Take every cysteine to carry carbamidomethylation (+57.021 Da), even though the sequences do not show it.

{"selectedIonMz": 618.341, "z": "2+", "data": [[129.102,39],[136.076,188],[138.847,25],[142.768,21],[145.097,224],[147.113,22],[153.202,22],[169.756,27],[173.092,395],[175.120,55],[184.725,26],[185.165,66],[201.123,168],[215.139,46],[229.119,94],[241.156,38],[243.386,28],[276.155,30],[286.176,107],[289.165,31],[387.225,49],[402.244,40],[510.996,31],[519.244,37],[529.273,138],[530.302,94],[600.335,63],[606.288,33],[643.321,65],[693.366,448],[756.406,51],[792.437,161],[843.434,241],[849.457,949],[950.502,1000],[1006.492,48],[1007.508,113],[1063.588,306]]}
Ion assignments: 950.502 y8; 849.457 y7; 693.366 y5; 173.092 b2; 1063.588 y9; 145.097 a2; 136.076 imm(Y); 792.437 y6; 286.176 b3; 530.302 y4; 175.120 y1; 387.225 b4; 215.139 int LT; 402.244 y3; 289.165 y2
Proposed peptides:
* TALTGVYQLNR: confident
PTMs: none; Elemental formula: C54H90N16O17; Cleavages seen: 9 of 10; Measured neutral mass: 1234.667 Da

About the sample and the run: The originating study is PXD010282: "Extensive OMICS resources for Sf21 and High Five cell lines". The study covers Spodoptera frugiperda and Trichoplusia ni. Recorded for this sample: strain: High Five; material: cells; extract: tryptic peptides, high pH reversed-phase prefractionated; method: MaxQuant Andromeda peak list, HCD FTMS. The enzyme used for digestion was trypsin. Fragments with a clear isotope pattern were recalculated as singly charged ions.